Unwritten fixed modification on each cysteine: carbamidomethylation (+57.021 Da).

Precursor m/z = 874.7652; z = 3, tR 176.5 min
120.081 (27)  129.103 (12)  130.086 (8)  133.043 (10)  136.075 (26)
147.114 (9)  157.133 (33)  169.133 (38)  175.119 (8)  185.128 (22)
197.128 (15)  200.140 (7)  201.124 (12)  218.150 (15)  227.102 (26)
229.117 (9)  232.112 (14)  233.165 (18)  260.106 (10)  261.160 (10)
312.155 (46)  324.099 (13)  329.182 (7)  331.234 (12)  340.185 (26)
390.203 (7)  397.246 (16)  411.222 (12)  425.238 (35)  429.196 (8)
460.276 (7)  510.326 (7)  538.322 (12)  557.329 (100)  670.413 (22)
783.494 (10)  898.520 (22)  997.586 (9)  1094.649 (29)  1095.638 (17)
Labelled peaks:
120.08: imm. F
129.10: y1-H2O
130.09: y1-NH3
133.04: imm. C(cam)
136.08: imm. Y
147.11: y1
157.13: a2
169.13: PV-CO internal
185.13: b2
197.13: PV internal
200.14: y2-H2O
201.12: y2-NH3
218.15: y2
227.10: PE internal
229.12: DL internal
232.11: CV-CO internal
260.11: CV internal
312.16: PVD internal
324.10: YC internal
331.23: y3
340.19: LPE internal
411.22: PELA internal
425.24: LPVD internal
429.20: b4
460.28: y4
538.32: PVDLL internal
557.33: y5
670.41: y6
783.49: y7
898.52: y8
997.59: y9
1094.65: y10
Interpretation: ALEDMGFYCVDNLPVDLLPELAK
Probability: 99%
Could also be: nothing close
Calculated monoisotopic mass: 2621.2757 Da
Explained intensity: 88%
Source protein: RNase adapter protein RapZ (rapZ, Q9ZA87)
Residues: 20-42

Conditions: The study's record names Candida albicans and Proteus mirabilis HI4320. The sample: strain: HI4320; medium: KBM cell culture medium; treatment: none (unconditioned medium); time: 5 h. The digesting enzyme was trypsin. MS instrument: Q Exactive HF.